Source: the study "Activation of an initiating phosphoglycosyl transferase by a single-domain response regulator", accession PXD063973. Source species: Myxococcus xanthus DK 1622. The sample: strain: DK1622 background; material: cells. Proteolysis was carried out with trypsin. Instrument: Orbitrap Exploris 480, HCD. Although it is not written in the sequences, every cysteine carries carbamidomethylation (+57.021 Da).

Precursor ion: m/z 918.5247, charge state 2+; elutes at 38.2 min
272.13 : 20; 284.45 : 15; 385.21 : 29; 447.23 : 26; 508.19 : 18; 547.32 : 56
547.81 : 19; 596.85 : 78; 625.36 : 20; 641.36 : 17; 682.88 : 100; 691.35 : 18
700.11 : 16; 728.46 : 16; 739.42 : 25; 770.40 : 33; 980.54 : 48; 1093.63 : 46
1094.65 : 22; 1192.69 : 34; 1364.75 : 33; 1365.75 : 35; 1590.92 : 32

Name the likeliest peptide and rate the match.
KGAELAAEPILVGDLLVQ - 99%

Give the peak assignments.
| m/z | ion |
|---|---|
| 272.13 | internal-AAE |
| 385.21 | internal-AELA |
| 547.32 | b11^2+ |
| 596.85 | b12^2+ |
| 625.36 | b13^2+ |
| 641.36 | b7 |
| 682.88 | b14^2+ |
| 739.42 | b15^2+ |
| 770.40 | b8 |
| 980.54 | b10 |
| 1093.63 | b11 |
| 1192.69 | b12 |
| 1364.75 | b14 |
| 1365.75 | b14 iso1 |
| 1590.92 | b16 |

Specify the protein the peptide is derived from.
diacylglycerol O-acyltransferase (MXAN_1127, Q1DD86), residues 194 to 211.

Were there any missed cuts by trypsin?
1, namely after K1.

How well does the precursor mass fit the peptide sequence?
Against the calculated m/z of 918.5275, the error is -3.0 ppm.

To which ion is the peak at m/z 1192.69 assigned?
The signal at m/z 1192.69 corresponds to b12, namely the first 12 residues (KGAELAAEPILV), charge 1+.